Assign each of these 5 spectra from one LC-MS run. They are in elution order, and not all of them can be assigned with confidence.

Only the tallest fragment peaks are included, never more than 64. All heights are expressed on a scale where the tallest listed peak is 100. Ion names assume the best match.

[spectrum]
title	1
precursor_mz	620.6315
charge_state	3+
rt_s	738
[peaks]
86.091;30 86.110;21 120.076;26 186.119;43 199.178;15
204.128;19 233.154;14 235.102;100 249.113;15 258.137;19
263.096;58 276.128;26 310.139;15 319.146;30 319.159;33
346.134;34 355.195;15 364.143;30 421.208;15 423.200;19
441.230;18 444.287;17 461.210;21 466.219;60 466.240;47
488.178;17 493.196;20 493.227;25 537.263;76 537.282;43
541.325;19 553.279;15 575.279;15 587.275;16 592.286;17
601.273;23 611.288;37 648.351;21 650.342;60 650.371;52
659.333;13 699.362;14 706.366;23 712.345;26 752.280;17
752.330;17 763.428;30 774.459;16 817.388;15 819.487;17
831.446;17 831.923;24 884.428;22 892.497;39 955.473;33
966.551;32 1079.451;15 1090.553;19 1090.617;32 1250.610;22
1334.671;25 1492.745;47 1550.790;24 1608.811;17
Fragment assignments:
  235.102 a2
  537.263 y4
  466.219 y3
  650.342 y5
  263.096 b2
  537.282 y9-NH3 2+
  346.134 b3-H2O
  319.159 y2
  763.428 y6
  364.143 b3
  1250.610 y10
  493.196 b4-H2O
  1090.553 y9
  441.230 internal PTEI
  488.178 internal C(cam)PTE
  1079.451 b9-H2O
Candidate: DFTFVC(cam)PTEIIAFDK(cam) (35%); DFTFVC(cam)PTEIIAFD(cam)K (5%)
Too few site-determining ions to place the modification firmly.

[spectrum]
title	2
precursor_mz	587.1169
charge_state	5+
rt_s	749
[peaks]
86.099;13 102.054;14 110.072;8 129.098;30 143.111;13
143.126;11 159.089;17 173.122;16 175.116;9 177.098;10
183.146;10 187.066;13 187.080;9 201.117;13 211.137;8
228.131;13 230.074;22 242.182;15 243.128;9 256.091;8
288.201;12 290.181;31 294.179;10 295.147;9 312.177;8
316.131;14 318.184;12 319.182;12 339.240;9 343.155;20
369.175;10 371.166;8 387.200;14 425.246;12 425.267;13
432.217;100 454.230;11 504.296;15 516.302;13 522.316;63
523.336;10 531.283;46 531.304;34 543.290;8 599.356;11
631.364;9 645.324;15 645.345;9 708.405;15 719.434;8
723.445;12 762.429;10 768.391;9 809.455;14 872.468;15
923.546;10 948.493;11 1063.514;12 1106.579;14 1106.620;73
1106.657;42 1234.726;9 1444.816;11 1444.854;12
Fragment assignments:
  432.217 b3
  1106.620 y9
  522.316 y4
  531.283 b4
  290.181 a2
  159.089 imm(W)
  708.405 y5
  809.455 y6
  102.054 imm(E)
  425.267 y3
  86.099 imm(L/I)
  318.184 b2
  1444.854 y12
  454.230 internal NLEP
  1234.726 y10
  295.147 y2-NH3
  175.116 y1
  339.240 internal PLK
  312.177 y2
  110.072 imm(H)
Candidate: (cam)-IFNVVGESIDNLEPLKPSLTWPIHR (70%)

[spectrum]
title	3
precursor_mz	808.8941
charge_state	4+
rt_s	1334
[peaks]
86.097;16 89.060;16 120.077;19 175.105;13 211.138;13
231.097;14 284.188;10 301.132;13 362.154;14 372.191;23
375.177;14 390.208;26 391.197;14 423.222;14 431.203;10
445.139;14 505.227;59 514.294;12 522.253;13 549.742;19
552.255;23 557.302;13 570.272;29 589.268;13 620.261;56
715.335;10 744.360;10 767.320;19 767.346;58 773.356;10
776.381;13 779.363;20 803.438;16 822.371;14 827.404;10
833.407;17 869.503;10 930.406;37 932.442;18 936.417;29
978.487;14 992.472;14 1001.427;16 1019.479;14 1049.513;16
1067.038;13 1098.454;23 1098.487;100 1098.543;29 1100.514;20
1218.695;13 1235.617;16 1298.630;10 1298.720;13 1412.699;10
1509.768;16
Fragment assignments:
  1098.487 y9
  505.227 y4
  620.261 y5
  930.406 y7
  936.417 b8
  390.208 y3
  372.191 y3-H2O
  549.742 y9 2+
  767.320 y6
  1049.513 b9
  86.097 imm(L/I)
  1001.427 y8
  557.302 b5
  773.356 b7
  1298.630 b24-NH3 2+
Candidate: LKEDAESYLGESVTEAVITVPAYFN(deam)DSQR (90%)
Mass error: +0.4 ppm
Source protein: Chaperone protein DnaK (dnaK, P55994)
Residues: 122-150

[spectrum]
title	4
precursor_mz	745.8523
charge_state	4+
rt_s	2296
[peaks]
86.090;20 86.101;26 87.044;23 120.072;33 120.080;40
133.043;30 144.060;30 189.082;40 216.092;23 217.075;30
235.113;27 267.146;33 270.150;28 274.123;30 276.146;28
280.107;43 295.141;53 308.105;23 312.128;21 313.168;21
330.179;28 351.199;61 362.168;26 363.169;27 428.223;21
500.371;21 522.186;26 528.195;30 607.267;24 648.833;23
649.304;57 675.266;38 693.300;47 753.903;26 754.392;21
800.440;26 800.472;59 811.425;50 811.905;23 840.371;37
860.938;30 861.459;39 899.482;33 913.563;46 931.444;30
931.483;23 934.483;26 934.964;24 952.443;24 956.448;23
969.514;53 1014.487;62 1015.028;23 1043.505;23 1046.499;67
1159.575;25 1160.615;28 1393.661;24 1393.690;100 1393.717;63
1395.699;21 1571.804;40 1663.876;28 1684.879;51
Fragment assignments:
  1393.690 y12
  1046.499 y9
  1014.487 y17 2+
  351.199 y3
  120.080 imm(F)
  675.266 b7-H2O
  133.043 imm(C(cam))
  528.195 b6-H2O
  860.938 y15 2+
  363.169 internal SQF
  934.483 y16 2+
  753.903 y13 2+
  1159.575 y10
  648.833 y11 2+
Candidate: DTGGSQFFLC(cam)FVDLPHLDGEH(cam)TVFGK (25%); DTGGSQFFLC(cam)FVDLPHLDGE(cam)HTVFGK (10%); DTGGSQFFLC(cam)FVDLPHLD(cam)GEHTVFGK (5%)
Too few site-determining ions to place the modification firmly.

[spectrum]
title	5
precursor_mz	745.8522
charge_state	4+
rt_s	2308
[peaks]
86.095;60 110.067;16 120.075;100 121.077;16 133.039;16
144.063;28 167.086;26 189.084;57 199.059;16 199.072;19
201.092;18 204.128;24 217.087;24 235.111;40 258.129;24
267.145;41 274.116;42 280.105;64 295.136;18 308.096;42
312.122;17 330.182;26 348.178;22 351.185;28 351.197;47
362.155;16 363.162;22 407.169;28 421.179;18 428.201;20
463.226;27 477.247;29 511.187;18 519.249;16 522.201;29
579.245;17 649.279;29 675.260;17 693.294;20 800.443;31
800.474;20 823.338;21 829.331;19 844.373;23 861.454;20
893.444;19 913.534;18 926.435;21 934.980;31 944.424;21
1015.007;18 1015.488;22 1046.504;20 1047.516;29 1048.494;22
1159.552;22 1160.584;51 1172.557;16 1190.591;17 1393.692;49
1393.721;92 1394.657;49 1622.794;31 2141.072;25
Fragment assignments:
  86.095 imm(L/I)
  189.084 a2
  1393.692 y12
  351.197 y3
  522.201 internal C(cam)FVD
  2141.072 y18
  217.087 b2
  844.373 b22 3+
  1159.552 y10
  926.435 b24 3+
  823.338 b8-NH3
  1046.504 y9
  693.294 b7
  199.072 b2-H2O
  675.260 b7-H2O
Candidate: DTGGSQFFLC(cam)FVDLPHLDGEH(cam)TVFGK (20%); DTGGSQFFLC(cam)FVDLPHLDGE(cam)HTVFGK (5%); DTGGSQFFLC(cam)FVDLPHLD(cam)GEHTVFGK (5%)
Too few site-determining ions to place the modification firmly.

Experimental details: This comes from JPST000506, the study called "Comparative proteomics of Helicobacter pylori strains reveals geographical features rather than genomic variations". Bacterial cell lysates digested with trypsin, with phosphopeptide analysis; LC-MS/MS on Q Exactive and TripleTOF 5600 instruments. Digestion enzyme: trypsin.